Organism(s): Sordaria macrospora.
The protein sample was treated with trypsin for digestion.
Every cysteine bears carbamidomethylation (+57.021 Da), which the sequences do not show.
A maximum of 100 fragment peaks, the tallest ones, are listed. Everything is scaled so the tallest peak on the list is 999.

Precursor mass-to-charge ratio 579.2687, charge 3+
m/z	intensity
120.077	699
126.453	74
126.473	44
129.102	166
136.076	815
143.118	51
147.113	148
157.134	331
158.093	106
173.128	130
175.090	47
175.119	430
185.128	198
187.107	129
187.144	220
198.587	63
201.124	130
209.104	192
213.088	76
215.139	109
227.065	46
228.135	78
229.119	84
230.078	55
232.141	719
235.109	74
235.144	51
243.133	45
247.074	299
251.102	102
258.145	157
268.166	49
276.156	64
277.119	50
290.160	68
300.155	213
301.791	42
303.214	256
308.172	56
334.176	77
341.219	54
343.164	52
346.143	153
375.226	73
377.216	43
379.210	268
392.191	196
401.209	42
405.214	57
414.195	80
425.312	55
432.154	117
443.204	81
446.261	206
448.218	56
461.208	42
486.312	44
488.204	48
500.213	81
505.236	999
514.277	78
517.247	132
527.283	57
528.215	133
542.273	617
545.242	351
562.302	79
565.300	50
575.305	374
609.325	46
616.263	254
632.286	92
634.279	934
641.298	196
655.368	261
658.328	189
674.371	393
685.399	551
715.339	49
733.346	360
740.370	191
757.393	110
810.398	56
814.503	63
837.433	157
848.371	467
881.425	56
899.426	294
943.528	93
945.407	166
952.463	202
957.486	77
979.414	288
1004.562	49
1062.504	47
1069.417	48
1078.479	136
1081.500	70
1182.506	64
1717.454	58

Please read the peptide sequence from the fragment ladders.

The precursor m/z of 579.2687 at charge 3+ translates to a neutral mass of 1734.784 Da.

y series | from C-terminus | start H2O + H+ (19.018):
y1 175.119: +156.101 = R
y2 232.141: +57.022 = G
y4 448.218: +216.077 = a gap that may be D + T, or E + S (this step gives no order)
y5 505.236: +57.018 = G
y6 634.279: +129.043 = E
y7 733.346: +99.067 = V
y8 848.371: +115.025 = D
y9 979.414: +131.043 = M
y10 1078.479: +99.065 = V
What remains between the final y ion and the whole peptide (MH+)? 657.31 = unidentified residues

Reading from the N-terminal end, the b series starts at a proton (1.007):
b 432.154: +431.147 = unidentified residues
b 545.242: +113.088 = L/I
b 658.328: +113.086 = L/I
b 757.393: +99.065 = V

What the steps support is [431.147 Da]LLVMDVEG[216.077 Da]GR; they leave the rest open. L = Leu or Ile.

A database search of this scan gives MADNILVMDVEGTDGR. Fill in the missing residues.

MADN accounts for the 431.147 gap (calc. 431.147).
TD accounts for the 216.077 gap (calc. 216.075).
The whole peptide comes to 1734.792 Da, against 1734.784 measured.

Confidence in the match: secure, 99%
Fragment assignments: 158.093 is y1-NH3; 175.090 is a2; 175.119 is y1; 232.141 is y2; 341.219 is internal NIL; 343.164 is internal DNI; 346.143 is internal VMD; 414.195 is internal ADNI; 432.154 is b4; 448.218 is y4; 488.204 is y5-NH3; 505.236 is y5; 517.247 is a5; 528.215 is b5-NH3; 545.242 is b5; 616.263 is y6-H2O; 634.279 is y6; 641.298 is b6-NH3; 658.328 is b6; 715.339 is y7-H2O; 733.346 is y7; 740.370 is b7-NH3; 757.393 is b7; 848.371 is y8; 979.414 is y9; 1078.479 is y10